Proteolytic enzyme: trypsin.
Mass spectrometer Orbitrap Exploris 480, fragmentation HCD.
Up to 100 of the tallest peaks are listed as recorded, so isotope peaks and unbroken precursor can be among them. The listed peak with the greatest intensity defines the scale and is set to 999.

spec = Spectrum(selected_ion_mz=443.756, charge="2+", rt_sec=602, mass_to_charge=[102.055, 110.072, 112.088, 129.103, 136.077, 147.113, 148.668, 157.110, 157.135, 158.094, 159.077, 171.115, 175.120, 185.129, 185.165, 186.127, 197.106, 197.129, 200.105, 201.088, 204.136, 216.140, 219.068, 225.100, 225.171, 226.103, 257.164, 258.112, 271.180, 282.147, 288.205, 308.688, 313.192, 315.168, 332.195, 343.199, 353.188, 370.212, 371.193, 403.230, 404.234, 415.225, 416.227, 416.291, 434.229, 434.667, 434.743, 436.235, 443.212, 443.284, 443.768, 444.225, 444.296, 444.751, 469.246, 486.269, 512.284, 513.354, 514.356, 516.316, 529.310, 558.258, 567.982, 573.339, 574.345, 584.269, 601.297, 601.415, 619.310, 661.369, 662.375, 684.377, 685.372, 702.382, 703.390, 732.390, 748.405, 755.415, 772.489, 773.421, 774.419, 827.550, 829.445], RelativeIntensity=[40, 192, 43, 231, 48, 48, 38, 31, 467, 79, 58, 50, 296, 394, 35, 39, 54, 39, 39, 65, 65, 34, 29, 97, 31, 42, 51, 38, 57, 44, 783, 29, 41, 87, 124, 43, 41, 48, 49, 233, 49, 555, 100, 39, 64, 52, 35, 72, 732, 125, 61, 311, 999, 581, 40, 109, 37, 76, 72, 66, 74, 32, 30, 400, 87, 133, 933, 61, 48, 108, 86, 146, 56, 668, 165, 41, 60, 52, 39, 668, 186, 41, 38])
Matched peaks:
147.113 y1 +K
204.136 y2 +G
332.195 y3 +Q
403.230 y4 +A
516.316 y5 +L
573.339 y6 +G
702.382 y7 +E
773.421 y8 +A
185.129 b2 +IA
371.193 b4 +EG
129.103 y1-H2O
186.127 y2-H2O
315.168 y3-NH3
684.377 y7-H2O
755.415 y8-H2O
353.188 b4-H2O
157.135 a2
343.199 a4
258.112 internal-AEG
370.212 internal-GLAQ
102.055 imm E
404.234 y4+i
574.345 y6+i
703.390 y7+i
774.419 y8+i
First choice: IAEGLAQGK (secure)
Mods: none | Chemical formula: C38H67N11O13 | Explained intensity: 35% | Backbone bonds with an ion: 8 of 8 | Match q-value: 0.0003 | Source protein: Uncharacterized protein (C3Y92_09710, A0A4P6HLL8) | Position in protein: 116-124 | Neutral mass: 885.497 Da | Order not fixed by the main ion series: none
Probably co-isolated: RLTDDIR, 2+, precursor 444.75. Ions: y1 175.120, y2 288.205, b4 486.269, b5 601.297, y5 619.310, y6 732.390